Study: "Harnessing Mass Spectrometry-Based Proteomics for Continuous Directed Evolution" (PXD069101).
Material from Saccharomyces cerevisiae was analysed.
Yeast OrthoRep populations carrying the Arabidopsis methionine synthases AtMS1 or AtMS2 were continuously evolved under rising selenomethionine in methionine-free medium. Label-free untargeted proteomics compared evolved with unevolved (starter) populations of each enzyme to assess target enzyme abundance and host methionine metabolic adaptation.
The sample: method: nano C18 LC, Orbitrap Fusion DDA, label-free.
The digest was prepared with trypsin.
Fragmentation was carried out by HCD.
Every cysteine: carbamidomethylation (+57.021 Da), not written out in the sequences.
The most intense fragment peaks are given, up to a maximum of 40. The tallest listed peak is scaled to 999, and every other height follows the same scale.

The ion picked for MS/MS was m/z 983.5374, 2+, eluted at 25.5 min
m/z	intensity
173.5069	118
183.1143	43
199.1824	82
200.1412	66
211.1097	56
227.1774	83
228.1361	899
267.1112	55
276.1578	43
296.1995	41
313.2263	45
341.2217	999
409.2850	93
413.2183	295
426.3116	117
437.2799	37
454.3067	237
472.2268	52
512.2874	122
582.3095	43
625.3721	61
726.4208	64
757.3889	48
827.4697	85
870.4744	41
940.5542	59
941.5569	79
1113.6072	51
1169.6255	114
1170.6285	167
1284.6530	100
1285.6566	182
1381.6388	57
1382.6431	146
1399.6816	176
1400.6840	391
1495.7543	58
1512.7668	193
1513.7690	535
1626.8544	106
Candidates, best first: {"LNLILDDGGDLTTLVHEK": "very strong, 99%"}
Modifications: none | Chemical formula: C86H144N22O30 | Theoretical neutral mass: 1965.0419 Da | Neutral mass: 1965.060 Da | Order not shown by the fragments: L1-N2, G8-D10, E17-K18
Fragment matches:
173.5069	118	?
183.1143	43	?
199.1824	82	internal-LI-CO
200.1412	66	a2
211.1097	56	b2-NH3
227.1774	83	internal-LI
228.1361	899	b2
267.1112	55	internal-HE
276.1578	43	y2
296.1995	41	?
313.2263	45	a3
341.2217	999	b3
409.2850	93	?
413.2183	295	y3
426.3116	117	a4
437.2799	37	b4-NH3
454.3067	237	b4
472.2268	52	?
512.2874	122	y4
582.3095	43	?
625.3721	61	y5
726.4208	64	y6
757.3889	48	?
827.4697	85	y7
870.4744	41	?
940.5542	59	y8
941.5569	79	?
1113.6072	51	?
1169.6255	114	y11
1170.6285	167	?
1284.6530	100	y12
1285.6566	182	?
1381.6388	57	?
1382.6431	146	y13-NH3
1399.6816	176	y13
1400.6840	391	?
1495.7543	58	?
1512.7668	193	y14
1513.7690	535	?
1626.8544	106	?